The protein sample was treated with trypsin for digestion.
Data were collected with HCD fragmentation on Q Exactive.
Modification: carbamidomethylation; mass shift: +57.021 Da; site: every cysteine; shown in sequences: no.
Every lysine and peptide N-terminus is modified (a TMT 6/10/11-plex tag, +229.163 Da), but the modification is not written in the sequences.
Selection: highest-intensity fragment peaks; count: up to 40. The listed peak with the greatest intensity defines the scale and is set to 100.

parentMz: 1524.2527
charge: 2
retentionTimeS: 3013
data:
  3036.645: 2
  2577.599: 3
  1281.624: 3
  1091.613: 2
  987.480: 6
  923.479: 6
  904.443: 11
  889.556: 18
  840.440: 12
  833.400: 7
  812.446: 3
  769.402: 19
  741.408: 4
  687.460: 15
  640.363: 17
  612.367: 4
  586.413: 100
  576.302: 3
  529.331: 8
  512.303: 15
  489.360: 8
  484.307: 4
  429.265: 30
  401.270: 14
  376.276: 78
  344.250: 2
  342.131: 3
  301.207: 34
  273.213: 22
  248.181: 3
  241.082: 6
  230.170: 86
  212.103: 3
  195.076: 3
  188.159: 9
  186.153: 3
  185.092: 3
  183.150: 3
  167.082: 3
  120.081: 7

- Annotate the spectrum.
  120.081 → F immonium
230.170 → tag ion
273.213 → a1
301.207 → b1
376.276 → y1
401.270 → a2
429.265 → b2
489.360 → y2
512.303 → b3-CH4SO
576.302 → b3
586.413 → y3
640.363 → b4-CH4SO
687.460 → y4
769.402 → b5-CH4SO
833.400 → b5
840.440 → b6-CH4SO
889.556 → y6
904.443 → b6
987.480 → b7-CH4SO
1091.613 → y8

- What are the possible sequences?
  AQM(ox)QEAM(ox)TQEVSDVFSDTTTPIK - 0.98

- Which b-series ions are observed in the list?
  b1, b2, b3, b5 and b6.

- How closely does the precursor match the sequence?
  With a calculated m/z of 1524.2513, the error comes to +0.9 ppm.

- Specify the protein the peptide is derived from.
  Vinculin (Vcl, Q64727), residues 585 to 607.